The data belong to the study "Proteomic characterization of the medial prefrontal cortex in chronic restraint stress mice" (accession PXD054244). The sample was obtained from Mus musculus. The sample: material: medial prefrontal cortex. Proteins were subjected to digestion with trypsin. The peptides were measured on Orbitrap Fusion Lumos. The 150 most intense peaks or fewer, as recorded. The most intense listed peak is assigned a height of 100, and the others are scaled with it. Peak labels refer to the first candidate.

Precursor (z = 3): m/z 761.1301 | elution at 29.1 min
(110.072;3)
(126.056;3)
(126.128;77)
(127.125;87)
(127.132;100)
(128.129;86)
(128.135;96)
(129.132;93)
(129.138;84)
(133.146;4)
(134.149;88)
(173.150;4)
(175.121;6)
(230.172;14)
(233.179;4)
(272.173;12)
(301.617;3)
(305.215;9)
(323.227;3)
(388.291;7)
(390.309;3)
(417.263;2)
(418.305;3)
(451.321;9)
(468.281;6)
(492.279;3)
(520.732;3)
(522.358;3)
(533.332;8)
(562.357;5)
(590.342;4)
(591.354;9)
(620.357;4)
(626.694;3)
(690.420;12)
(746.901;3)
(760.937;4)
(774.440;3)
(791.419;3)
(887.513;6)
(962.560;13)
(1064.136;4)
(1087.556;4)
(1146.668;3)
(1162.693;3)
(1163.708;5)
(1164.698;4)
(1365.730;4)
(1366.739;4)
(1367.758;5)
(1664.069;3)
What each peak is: 451.321 (y1); 962.560 (y6); 418.305 (b1); 533.332 (b2); 620.357 (b3); 774.440 (b5); 887.513 (b6); 562.357 (y2-NH3); 690.420 (y3-NH3); 390.309 (a1); 305.215 (intact tag); 126.128 (reporter); 127.125 (reporter); 127.132 (reporter); 128.129 (reporter); 128.135 (reporter); 129.132 (reporter); 129.138 (reporter); 133.146 (reporter); 134.149 (reporter)
Best candidate: (+304.21)-IDSPGLK(+304.21)PASQQK(+304.21)
Assignment confidence: very high
Mods: a TMTpro tag on the N-terminus, a TMTpro tag on K7 and a TMTpro tag on K13
Mass error: +2.7 ppm
Intensity explained: 85%
Backbone bonds with an ion: 7 of 12
Protein: Tight junction protein 1 (Tjp1, P39447)
Protein positions: 910-922
Species: Mus musculus
Residues the ladder does not order: P4-G5, P8-Q12